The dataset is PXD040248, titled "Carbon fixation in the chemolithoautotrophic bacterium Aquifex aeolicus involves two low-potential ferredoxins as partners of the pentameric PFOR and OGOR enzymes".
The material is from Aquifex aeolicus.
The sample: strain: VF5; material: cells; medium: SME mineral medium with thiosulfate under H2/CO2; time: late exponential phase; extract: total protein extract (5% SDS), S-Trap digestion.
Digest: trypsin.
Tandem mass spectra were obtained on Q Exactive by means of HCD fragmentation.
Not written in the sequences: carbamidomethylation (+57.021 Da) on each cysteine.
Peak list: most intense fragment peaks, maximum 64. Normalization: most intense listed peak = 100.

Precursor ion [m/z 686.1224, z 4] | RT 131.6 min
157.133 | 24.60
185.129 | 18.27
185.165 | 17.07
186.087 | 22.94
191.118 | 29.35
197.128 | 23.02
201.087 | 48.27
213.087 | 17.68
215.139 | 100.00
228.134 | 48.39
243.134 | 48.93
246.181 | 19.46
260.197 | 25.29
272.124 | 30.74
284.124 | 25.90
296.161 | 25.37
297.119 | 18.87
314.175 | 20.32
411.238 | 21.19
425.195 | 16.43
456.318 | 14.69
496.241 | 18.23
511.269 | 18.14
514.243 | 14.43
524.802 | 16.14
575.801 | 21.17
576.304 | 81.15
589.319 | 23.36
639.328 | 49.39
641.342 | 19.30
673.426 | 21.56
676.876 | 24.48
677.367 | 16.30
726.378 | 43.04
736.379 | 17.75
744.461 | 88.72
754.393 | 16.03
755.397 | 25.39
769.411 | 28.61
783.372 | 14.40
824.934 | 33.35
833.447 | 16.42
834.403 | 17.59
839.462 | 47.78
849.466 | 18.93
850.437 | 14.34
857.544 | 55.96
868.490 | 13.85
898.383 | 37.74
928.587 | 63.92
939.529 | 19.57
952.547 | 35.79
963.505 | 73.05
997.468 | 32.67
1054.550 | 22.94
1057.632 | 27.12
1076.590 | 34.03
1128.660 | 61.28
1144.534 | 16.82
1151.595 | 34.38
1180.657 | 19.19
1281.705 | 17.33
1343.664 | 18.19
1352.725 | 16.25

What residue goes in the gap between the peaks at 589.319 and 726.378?
Delta = 137.059; match: histidine (H) (residue mass 137.059).

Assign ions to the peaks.
197.128,b2-CH4SO+
228.134,internal-LGG
260.197,y2+
511.269,b4+
524.802,y9-NH3++
589.319,y5+
639.328,b5+
676.876,y12++
726.378,y6+
736.379,b6+
769.411,y14++
824.934,y15-NH3++
833.447,y15++
839.462,y7+
849.466,b7+
952.547,y8+
963.505,b9+
1076.590,b10+
1180.657,y10+
1281.705,y11+

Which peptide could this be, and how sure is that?
1. IM[+15.9949]IHQPLGGIQGQATDIIIHAEEIK [very high, 99%]
Probable co-eluting peptide: EIAEAIANSLLVK, charge 2, m/z 685.90; its peaks: b2+ 243.134, y2+ 246.181, y6+ 673.426, y7+ 744.461, y8+ 857.544, y9+ 928.587, y10+ 1057.632, y11+ 1128.660